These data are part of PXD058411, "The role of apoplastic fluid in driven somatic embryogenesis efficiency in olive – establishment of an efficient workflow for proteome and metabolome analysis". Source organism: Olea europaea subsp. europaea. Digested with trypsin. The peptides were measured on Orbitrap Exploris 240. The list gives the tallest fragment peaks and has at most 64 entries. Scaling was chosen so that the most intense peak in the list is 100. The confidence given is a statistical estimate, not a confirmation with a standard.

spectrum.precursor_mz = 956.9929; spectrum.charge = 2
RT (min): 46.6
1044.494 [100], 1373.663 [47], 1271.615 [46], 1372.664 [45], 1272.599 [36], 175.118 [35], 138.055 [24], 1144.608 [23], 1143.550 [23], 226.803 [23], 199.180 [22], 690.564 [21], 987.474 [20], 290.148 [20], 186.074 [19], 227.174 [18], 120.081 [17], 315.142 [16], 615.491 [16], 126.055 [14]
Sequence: ILAGWTGAVGPTALAEDDR [good]
Calculated mass: 1911.9690 Da
Precursor mass error: +1.2 ppm
From protein: Subtilisin-like protease (OLEA9_A038678, A0A8S0Q1I6)
Precursor neutral mass: 1911.971 Da
Cleavage: one end was not made by the enzyme
Order not shown by the fragments: A3-W5, G7-A8, P11-D17
Interpreted peaks:
y10 1044.494
y14 iso1 1373.663
y13 1271.615
y14 1372.664
y1 175.118
y11 1143.550
a2 199.180
y9 987.474
y2 290.148
b2 227.174
int(AGW) 315.142